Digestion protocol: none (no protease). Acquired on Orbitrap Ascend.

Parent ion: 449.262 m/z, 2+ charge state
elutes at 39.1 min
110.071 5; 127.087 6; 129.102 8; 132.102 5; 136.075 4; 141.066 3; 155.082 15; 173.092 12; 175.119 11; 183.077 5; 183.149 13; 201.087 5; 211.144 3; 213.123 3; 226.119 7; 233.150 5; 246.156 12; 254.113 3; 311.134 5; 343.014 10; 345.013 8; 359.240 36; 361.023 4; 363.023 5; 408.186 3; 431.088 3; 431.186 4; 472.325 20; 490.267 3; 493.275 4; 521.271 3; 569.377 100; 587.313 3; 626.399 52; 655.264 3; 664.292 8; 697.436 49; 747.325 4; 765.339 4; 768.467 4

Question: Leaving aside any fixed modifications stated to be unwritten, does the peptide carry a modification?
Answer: Modifications to report: none.

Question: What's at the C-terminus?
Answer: Arginine, i.e. R.

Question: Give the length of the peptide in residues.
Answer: Number of residues: 9.

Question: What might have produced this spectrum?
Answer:
1) EAAGPILAR 99%

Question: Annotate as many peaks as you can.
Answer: 569.38 (y5), 626.40 (y6), 697.44 (y7), 359.24 (y3), 472.33 (y4), 155.08 (GP internal), 183.15 (PI-CO internal), 173.09 (a2), 246.16 (y2), 175.12 (y1), 226.12 (AGP internal), 127.09 (GP-CO internal), 183.08 (b2-H2O), 311.13 (b4-H2O), 201.09 (b2), 768.47 (y8), 254.11 (b3-H2O), 521.27 (b6-H2O), 211.14 (PI internal), 408.19 (b5-H2O)

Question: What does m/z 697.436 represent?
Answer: The ion at m/z 697.436 is y7, corresponding to the last 7 residues (AGPILAR), charge 1+.

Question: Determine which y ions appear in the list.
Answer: y1, y2, y3, y4, y5, y6, y7 and y8.